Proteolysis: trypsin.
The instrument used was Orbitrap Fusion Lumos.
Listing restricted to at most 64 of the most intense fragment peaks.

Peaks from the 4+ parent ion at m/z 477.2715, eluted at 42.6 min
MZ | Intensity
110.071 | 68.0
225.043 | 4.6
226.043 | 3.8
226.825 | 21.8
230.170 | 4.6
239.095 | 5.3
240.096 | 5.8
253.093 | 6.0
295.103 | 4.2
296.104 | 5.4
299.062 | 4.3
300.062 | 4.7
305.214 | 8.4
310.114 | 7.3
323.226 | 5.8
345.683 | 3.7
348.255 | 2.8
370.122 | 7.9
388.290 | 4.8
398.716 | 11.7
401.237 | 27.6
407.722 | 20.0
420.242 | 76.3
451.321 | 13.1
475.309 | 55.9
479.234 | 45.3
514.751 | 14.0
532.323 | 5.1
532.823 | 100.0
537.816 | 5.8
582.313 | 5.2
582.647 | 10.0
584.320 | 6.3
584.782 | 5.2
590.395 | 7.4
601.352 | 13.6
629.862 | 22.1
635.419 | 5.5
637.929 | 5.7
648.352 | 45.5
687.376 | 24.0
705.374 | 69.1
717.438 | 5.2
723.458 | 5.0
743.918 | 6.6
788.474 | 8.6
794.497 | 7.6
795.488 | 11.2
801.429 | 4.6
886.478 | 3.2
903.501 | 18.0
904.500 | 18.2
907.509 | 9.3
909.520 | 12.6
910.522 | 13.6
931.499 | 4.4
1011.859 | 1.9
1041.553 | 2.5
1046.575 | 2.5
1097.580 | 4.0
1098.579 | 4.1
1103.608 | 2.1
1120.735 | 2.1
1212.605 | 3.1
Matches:
1. [TMTpro]-DIDGHDAASIK[TMTpro]R (confident)
Theoretical neutral mass: 1905.0565 Da
Cleavages seen: 7 of 11
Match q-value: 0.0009
Interpreted peaks: 532.82 y7++, 420.24 b1, 705.37 b4, 110.07 H immonium, 475.31 y6++, 648.35 b3, 479.23 b6++, 401.24 y8+++, 687.38 y10++, 629.86 y9++, 514.75 b7++, 601.35 y8++, 305.21 whole tag, 590.40 y2-NH3, 310.11 DGH internal, 743.92 y11++, 253.09 HD internal, 584.78 b9-H2O++